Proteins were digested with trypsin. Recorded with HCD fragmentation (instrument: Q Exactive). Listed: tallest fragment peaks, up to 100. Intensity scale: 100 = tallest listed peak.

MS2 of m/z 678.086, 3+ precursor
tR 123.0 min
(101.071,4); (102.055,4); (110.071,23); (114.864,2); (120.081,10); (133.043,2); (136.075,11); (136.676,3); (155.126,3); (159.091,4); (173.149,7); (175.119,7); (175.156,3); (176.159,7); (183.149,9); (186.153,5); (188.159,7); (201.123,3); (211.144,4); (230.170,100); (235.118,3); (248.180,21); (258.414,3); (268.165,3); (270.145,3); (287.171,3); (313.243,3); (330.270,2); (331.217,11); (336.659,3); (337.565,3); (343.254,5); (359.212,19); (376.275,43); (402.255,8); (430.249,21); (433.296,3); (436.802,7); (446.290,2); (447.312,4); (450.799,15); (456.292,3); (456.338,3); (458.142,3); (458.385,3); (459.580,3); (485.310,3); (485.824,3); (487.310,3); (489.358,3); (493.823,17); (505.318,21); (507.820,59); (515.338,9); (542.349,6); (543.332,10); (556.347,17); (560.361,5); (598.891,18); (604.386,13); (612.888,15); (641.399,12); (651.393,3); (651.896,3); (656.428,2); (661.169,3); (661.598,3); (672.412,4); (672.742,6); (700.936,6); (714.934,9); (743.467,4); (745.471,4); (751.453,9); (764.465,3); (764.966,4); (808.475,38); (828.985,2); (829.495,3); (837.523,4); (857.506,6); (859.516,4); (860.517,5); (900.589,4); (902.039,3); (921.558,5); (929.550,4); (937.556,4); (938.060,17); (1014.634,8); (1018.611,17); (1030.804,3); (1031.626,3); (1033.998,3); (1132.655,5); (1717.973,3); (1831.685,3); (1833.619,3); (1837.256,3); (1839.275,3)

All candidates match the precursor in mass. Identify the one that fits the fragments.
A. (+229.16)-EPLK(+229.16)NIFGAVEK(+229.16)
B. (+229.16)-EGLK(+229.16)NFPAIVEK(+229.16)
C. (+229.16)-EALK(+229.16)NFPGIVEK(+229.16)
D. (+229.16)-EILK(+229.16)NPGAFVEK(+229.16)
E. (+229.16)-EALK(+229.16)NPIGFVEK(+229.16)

Answer: E ((+229.16)-EALK(+229.16)NPIGFVEK(+229.16)).

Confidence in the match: confident, 99%
Annotation: 102.06 -> E immonium | 120.08 -> F immonium | 183.15 -> internal PI-CO | 211.14 -> internal PI | 230.17 -> whole tag | 268.17 -> internal PIG | 331.22 -> a1 | 359.21 -> b1 | 376.28 -> y1 | 402.26 -> a2 | 430.25 -> b2 | 450.80 -> b4++ | 487.31 -> y2-H2O | 505.32 -> y2 | 507.82 -> b5++ | 515.34 -> a3 | 543.33 -> b3 | 556.35 -> b6++ | 604.39 -> y3 | 612.89 -> b7++ | 641.40 -> b8++ | 656.43 -> internal ALK(+229.16)N | 672.41 -> precursor-NH3+++ | 672.74 -> precursor-NH3+++ iso1 | 714.93 -> b9++ | 751.45 -> y4 | 764.47 -> b10++ | 764.97 -> b10++ iso1 | 808.48 -> y5 | 828.99 -> b11++ | 837.52 -> y11++ | 900.59 -> b4 | 921.56 -> y6 | 1014.63 -> b5 | 1018.61 -> y7 | 1132.66 -> y8